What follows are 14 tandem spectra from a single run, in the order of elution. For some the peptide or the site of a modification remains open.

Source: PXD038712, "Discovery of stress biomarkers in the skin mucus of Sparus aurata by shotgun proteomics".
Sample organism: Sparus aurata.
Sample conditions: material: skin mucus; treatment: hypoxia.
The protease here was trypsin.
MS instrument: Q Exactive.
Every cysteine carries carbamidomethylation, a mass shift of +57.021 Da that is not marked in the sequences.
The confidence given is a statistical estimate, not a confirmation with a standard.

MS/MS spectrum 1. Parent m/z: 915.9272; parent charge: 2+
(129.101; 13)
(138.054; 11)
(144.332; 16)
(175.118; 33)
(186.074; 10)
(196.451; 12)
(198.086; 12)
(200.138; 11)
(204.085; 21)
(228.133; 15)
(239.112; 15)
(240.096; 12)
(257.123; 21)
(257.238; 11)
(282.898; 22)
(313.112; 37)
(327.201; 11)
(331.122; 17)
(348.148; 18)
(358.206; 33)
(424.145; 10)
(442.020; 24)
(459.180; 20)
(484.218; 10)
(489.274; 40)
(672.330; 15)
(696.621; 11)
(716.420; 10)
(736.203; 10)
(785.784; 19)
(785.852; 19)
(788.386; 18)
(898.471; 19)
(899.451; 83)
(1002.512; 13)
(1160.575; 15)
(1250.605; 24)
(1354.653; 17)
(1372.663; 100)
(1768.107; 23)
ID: DSQQPDGTTINTNTPNK (fairly confident, 90%)
Bonds covered: 6 of 16 | Order taken from the database: D1-Q3, P5-D6, G7-T8, T9-I10, N11-T14, P15-K17
Fragment ions: 358.21 is y(3) | 788.39 is y(7) | 1002.51 is y(9) | 1160.58 is y(11) | 1372.66 is y(13) | 331.12 is b(3) | 459.18 is b(4) | 129.10 is y(1)-H2O | 1354.65 is y(13)-H2O | 313.11 is b(3)-H2O

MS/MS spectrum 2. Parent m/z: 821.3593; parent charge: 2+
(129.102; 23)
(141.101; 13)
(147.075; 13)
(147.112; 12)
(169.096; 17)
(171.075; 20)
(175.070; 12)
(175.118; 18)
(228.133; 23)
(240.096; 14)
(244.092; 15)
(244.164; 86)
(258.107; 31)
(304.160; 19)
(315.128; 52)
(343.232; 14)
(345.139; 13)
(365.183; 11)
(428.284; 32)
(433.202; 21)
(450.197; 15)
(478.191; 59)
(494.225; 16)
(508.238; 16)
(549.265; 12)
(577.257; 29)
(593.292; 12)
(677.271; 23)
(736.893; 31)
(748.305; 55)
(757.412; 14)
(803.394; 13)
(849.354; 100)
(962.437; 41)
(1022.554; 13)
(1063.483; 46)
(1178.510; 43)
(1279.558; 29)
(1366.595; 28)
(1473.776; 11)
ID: SSTSTDTLTAEDEER (confident, 99%)
Bonds covered: 12 of 14 | Order taken from the database: E11-D12
Fragment ions: 175.12 is y(1) | 304.16 is y(2) | 433.20 is y(3) | 677.27 is y(5) | 748.31 is y(6) | 849.35 is y(7) | 962.44 is y(8) | 1063.48 is y(9) | 1178.51 is y(10) | 1279.56 is y(11) | 1366.60 is y(12) | 175.07 is b(2) | 258.11 is b(3)-H2O | 345.14 is b(4)-H2O | 147.08 is a(2)

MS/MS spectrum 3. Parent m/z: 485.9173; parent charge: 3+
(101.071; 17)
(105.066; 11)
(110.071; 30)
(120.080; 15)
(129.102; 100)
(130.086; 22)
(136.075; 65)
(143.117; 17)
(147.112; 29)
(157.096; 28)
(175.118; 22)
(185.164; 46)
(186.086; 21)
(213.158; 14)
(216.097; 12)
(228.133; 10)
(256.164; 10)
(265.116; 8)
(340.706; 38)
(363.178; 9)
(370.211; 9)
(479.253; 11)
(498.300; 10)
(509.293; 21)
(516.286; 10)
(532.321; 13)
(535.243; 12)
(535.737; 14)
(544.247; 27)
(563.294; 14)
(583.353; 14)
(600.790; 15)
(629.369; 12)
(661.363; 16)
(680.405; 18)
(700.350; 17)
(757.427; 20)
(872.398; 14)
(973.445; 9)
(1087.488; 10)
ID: GVVINTGDHTVMGR (confident, 99%)
Bonds covered: 9 of 13 | Order taken from the database: G1-V2, G7-D8, T10-V11, M12-G13
Fragment ions: 175.12 is y(1) | 363.18 is y(3) | 563.29 is y(5) | 700.35 is y(6) | 872.40 is y(8) | 973.45 is y(9) | 1087.49 is y(10) | 544.25 is y(10)++ | 600.79 is y(11)++ | 157.10 is b(2) | 256.16 is b(3) | 535.24 is y(10)-H2O++ | 535.74 is y(10)-NH3++ | 129.10 is a(2) | 185.16 is int(VI-CO) | 213.16 is int(VI) | 216.10 is int(NT) | 228.13 is int(IN) | 110.07 is imm. H

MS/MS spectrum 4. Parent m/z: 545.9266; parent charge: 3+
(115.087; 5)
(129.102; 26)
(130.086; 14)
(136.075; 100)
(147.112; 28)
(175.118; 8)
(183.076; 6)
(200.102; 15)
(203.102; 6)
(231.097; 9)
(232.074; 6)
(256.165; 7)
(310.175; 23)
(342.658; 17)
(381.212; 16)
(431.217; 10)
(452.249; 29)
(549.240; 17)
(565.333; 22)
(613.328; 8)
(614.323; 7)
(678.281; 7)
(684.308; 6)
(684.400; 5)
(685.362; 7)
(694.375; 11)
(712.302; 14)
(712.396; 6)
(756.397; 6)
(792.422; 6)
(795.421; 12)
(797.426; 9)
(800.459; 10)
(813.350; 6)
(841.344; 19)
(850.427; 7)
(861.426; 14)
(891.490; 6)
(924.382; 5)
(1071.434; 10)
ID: YNRDYETEIAAYK (confident, 99%)
Bonds covered: 9 of 12 | Order taken from the database: Y1-D4
Fragment ions: 147.11 is y(1) | 310.18 is y(2) | 381.21 is y(3) | 452.25 is y(4) | 565.33 is y(5) | 694.38 is y(6) | 795.42 is y(7) | 549.24 is b(4) | 712.30 is b(5) | 841.34 is b(6) | 1071.43 is b(8) | 129.10 is y(1)-H2O | 130.09 is y(1)-NH3 | 924.38 is b(7)-H2O | 684.31 is a(5) | 813.35 is a(6) | 203.10 is int(ET-CO) | 231.10 is int(ET) | 256.17 is int(IAA) | 136.08 is imm. Y

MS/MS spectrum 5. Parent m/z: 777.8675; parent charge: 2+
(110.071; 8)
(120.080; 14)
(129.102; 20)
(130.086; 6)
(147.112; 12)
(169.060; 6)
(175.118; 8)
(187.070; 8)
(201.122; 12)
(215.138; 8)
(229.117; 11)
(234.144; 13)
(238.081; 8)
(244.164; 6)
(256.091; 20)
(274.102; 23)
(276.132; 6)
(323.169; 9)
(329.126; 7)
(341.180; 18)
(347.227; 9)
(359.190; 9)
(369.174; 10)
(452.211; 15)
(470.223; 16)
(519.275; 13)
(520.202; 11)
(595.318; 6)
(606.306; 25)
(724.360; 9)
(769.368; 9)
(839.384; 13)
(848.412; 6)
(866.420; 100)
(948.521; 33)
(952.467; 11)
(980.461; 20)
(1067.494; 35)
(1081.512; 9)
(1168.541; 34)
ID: EGSLTSNPYSGDLSK (confident, 99%)
Bonds covered: 12 of 14 | Order taken from the database: E1-G2, G11-D12
Fragment ions: 147.11 is y(1) | 234.14 is y(2) | 347.23 is y(3) | 519.28 is y(5) | 606.31 is y(6) | 769.37 is y(7) | 866.42 is y(8) | 980.46 is y(9) | 1067.49 is y(10) | 1168.54 is y(11) | 187.07 is b(2) | 274.10 is b(3) | 129.10 is y(1)-H2O | 130.09 is y(1)-NH3 | 848.41 is y(8)-H2O | 169.06 is b(2)-H2O | 256.09 is b(3)-H2O | 369.17 is b(4)-H2O | 470.22 is b(5)-H2O | 201.12 is int(SL) | 215.14 is int(LT) | 229.12 is int(DL) | 359.19 is int(GSLT) | 520.20 is int(PYSGD)

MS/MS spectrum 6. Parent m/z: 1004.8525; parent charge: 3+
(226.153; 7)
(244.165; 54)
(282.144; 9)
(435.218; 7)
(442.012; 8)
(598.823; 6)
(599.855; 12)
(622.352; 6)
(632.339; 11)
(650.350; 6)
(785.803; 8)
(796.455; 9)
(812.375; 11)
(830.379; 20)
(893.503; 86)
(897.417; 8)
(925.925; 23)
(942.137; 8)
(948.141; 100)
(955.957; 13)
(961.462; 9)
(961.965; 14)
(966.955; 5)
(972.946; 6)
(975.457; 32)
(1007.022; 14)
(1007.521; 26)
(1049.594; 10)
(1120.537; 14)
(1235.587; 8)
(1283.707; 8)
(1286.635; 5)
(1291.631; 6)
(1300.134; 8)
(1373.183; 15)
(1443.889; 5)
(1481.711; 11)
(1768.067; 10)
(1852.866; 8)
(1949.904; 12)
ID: GLPPSSSSSSLPQQTTSSPHGVPPPASSLPK (tentative, 60%)
Fragment ions: 244.17 is y(2) | 796.46 is y(8) | 893.50 is y(9) | 1049.59 is y(11) | 1283.71 is y(13) | 1007.02 is y(20)++ | 1373.18 is y(28)++ | 948.14 is y(29)+++ | 226.15 is y(2)-H2O | 282.14 is int(PPS) | 1007.52 is y(20)++ isotope

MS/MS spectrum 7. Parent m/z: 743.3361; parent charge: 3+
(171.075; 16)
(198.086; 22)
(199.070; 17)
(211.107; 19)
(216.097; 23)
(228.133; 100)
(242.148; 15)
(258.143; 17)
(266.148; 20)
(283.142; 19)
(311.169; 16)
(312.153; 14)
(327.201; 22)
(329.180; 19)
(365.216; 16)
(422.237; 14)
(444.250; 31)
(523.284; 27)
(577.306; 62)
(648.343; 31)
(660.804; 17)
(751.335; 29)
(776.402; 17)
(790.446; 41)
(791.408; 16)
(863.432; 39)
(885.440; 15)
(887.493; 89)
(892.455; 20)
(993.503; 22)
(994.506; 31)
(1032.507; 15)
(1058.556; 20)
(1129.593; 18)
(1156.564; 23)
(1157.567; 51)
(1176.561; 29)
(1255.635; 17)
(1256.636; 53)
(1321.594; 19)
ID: ESEVVLCGGSESMSQAPYAAR (tentative, 60%)
Fragment ions: 577.31 is y(5) | 648.34 is y(6) | 776.40 is y(7) | 863.43 is y(8) | 199.07 is b(2)-H2O

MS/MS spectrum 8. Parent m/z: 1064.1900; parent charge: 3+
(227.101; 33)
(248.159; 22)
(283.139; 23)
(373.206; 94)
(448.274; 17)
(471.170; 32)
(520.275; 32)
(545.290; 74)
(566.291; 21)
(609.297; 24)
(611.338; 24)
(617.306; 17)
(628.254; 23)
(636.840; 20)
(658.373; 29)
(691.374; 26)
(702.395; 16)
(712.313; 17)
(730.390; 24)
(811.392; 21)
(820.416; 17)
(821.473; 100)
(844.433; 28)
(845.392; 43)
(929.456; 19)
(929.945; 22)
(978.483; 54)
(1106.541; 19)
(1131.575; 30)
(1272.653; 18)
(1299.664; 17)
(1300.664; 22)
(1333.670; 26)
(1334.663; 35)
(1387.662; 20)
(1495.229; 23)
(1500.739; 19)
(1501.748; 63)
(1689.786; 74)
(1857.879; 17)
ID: TTPSSSIHPPISQPAPEEDLQSASNVFPEK (fairly confident, 90%)
Bonds covered: 9 of 29 | Order taken from the database: T1-H8, P9-Q13, P14-A15, P16-E18, D19-L20, S22-A23, S24-V26, P28-K30
Fragment ions: 373.21 is y(3) | 520.28 is y(4) | 820.42 is y(7) | 978.48 is y(9) | 1106.54 is y(10) | 1334.66 is y(12) | 1689.79 is y(15) | 845.39 is y(15)++ | 1857.88 is y(17) | 811.39 is b(8) | 1333.67 is b(13) | 1501.75 is b(15) | 227.10 is int(PE) | 471.17 is int(PEED) | 609.30 is int(PSSSIH) | 712.31 is int(PEEDLQ)

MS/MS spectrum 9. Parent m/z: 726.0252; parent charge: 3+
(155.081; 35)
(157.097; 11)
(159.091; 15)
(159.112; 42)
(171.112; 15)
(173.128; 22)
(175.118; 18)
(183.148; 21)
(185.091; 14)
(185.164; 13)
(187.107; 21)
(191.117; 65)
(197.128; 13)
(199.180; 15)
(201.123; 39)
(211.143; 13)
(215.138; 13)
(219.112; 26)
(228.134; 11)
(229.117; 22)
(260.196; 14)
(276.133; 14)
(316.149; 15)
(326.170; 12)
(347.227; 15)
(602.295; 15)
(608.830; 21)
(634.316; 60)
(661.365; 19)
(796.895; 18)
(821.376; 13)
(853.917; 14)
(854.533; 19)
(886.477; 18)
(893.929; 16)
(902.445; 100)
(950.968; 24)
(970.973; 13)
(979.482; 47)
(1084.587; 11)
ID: AFGPPNGGFDDRDLQIESLK (fairly confident, 90%)
Bonds covered: 8 of 19 | Order taken from the database: A1-F2, G7-D10, D11-E17, L19-K20
Fragment ions: 260.20 is y(2) | 347.23 is y(3) | 608.83 is y(10)++ | 796.90 is y(14)++ | 853.92 is y(15)++ | 902.45 is y(16)++ | 950.97 is y(17)++ | 634.32 is y(17)+++ | 979.48 is y(18)++ | 219.11 is b(2) | 276.13 is b(3) | 1084.59 is y(9)-NH3 | 893.93 is y(16)-NH3++ | 970.97 is y(18)-NH3++ | 191.12 is a(2) | 155.08 is int(GP) | 173.13 is int(SL-CO) | 201.12 is int(SL) | 229.12 is int(DL)

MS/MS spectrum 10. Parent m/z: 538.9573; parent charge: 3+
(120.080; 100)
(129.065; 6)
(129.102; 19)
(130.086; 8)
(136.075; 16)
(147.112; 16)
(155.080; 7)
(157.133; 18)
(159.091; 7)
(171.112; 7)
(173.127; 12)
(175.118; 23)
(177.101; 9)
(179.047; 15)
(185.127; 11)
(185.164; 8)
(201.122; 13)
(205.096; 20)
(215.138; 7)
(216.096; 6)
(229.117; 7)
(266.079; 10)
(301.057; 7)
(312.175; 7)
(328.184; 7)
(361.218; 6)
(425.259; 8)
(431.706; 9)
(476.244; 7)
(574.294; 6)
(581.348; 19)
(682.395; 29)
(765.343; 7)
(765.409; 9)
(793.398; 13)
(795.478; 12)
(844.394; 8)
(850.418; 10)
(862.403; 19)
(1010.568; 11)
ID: FGAESLSQLTGVLHR (confident, 99%)
Bonds covered: 8 of 14 | Order taken from the database: F1-G2, A3-L6, S7-Q8, G11-V12
Fragment ions: 175.12 is y(1) | 312.18 is y(2) | 425.26 is y(3) | 581.35 is y(5) | 682.40 is y(6) | 795.48 is y(7) | 1010.57 is y(9) | 205.10 is b(2) | 177.10 is a(2) | 129.07 is int(GA) | 173.13 is int(SL-CO) | 201.12 is int(SL) | 215.14 is int(LT) | 216.10 is int(SQ) | 120.08 is imm. F

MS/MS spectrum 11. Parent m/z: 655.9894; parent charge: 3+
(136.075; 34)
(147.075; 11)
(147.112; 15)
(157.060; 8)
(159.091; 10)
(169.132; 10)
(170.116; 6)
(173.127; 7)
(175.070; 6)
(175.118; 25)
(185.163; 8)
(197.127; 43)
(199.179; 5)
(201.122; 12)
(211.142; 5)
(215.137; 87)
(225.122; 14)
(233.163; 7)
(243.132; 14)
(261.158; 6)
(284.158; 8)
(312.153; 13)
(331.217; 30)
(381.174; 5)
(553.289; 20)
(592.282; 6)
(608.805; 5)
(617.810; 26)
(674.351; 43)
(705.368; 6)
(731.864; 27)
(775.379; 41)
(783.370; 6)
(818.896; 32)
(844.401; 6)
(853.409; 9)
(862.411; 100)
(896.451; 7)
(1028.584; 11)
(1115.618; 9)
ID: EISSSDLETAMSVIGDRR (confident, 99%)
Bonds covered: 9 of 17 | Order taken from the database: E1-I2, T9-D16
Fragment ions: 175.12 is y(1) | 331.22 is y(2) | 553.29 is y(10)++ | 617.81 is y(11)++ | 674.35 is y(12)++ | 731.86 is y(13)++ | 775.38 is y(14)++ | 818.90 is y(15)++ | 862.41 is y(16)++ | 243.13 is b(2) | 608.81 is y(11)-H2O++ | 853.41 is y(16)-H2O++ | 225.12 is b(2)-H2O | 312.15 is b(3)-H2O | 215.14 is a(2) | 147.08 is int(SS-CO) | 157.06 is int(SS-H2O) | 173.13 is int(IS-CO) | 175.07 is int(SS) | 201.12 is int(IS)

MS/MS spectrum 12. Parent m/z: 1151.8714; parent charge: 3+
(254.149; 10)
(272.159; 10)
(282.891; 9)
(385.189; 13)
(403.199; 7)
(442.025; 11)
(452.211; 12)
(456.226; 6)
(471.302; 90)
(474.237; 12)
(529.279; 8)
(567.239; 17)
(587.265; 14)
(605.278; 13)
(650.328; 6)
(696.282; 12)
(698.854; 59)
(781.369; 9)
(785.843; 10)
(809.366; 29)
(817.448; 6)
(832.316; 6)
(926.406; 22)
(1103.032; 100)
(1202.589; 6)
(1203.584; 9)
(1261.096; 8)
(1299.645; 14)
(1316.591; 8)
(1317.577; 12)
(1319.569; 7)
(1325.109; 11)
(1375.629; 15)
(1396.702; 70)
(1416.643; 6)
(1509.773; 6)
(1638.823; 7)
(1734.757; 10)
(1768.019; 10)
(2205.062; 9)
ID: ASLMAMVTEDAEPPAADDELPPGTEELSDPAKR (fairly confident, 90%)
Bonds covered: 13 of 32 | Order taken from the database: A1-L3, E9-E12, P13-D18, G23-D29, P30-R33
Fragment ions: 471.30 is y(4) | 1202.59 is y(11) | 1299.65 is y(12) | 650.33 is y(12)++ | 1396.70 is y(13) | 698.85 is y(13)++ | 1509.77 is y(14) | 1638.82 is y(15) | 2205.06 is y(21) | 1103.03 is y(21)++ | 1325.11 is y(25)++ | 1375.63 is y(26)++ | 272.16 is b(3) | 403.20 is b(4) | 474.24 is b(5) | 605.28 is b(6) | 1316.59 is y(25)-NH3++ | 1416.64 is y(27)-NH3++ | 254.15 is b(3)-H2O | 385.19 is b(4)-H2O | 456.23 is b(5)-H2O | 587.27 is b(6)-H2O | 452.21 is int(PPAAD) | 567.24 is int(PPAADD) | 1203.58 is y(11) isotope

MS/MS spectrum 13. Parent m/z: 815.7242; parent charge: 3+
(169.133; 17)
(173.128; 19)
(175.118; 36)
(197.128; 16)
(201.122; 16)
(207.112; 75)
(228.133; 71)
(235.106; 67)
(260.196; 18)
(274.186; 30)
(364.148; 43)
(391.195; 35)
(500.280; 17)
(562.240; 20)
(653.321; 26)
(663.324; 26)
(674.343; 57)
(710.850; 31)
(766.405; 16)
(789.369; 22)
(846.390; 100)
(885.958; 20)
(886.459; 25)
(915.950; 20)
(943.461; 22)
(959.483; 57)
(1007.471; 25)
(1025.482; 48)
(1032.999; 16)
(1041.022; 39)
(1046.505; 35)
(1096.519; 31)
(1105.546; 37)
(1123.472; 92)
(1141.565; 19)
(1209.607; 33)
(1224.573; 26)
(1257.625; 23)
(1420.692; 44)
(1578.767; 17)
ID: HSTVLDIGDSLAIPDEFTEEEK (tentative, 60%)
Fragment ions: 1123.47 is y(9) | 562.24 is y(9)++ | 653.32 is b(6) | 766.41 is b(7) | 1025.48 is b(10) | 1209.61 is b(12) | 1007.47 is b(10)-H2O
Further peaks fit a co-eluting peptide: INYLTFIGTPVQATNMNDFKR (3+, m/z 815.09): 175.12 is y(1) | 228.13 is b(2) | 391.20 is b(3) | 1096.52 is y(9) | 1224.57 is y(10) | 1420.69 is y(12) | 1578.77 is y(14)

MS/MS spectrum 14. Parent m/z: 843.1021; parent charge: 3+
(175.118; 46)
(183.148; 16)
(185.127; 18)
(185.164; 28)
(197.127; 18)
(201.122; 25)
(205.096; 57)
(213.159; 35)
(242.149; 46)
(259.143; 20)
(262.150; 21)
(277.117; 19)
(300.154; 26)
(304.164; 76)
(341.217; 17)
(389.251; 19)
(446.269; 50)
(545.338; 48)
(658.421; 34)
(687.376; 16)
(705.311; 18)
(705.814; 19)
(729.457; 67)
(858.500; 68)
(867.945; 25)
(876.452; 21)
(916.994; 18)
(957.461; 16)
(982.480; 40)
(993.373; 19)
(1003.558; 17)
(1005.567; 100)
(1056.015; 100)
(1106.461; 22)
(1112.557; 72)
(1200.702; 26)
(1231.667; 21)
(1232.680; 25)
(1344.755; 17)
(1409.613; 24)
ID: FGVLFNDDRCANIFEALVGTLR (fairly confident, 90%)
Bonds covered: 14 of 21 | Order taken from the database: F1-G2, N6-D7, D8-N12, T20-L21
Fragment ions: 175.12 is y(1) | 389.25 is y(3) | 446.27 is y(4) | 545.34 is y(5) | 658.42 is y(6) | 729.46 is y(7) | 858.50 is y(8) | 1005.57 is y(9) | 867.95 is y(15)++ | 982.48 is y(17)++ | 1056.02 is y(18)++ | 1112.56 is y(19)++ | 205.10 is b(2) | 304.16 is b(3) | 1409.61 is b(12) | 705.31 is b(12)++ | 185.13 is int(AL) | 185.16 is int(VL-CO) | 213.16 is int(VL) | 277.12 is int(FE) | 341.22 is int(ALVG) | 705.81 is b(12)++ isotope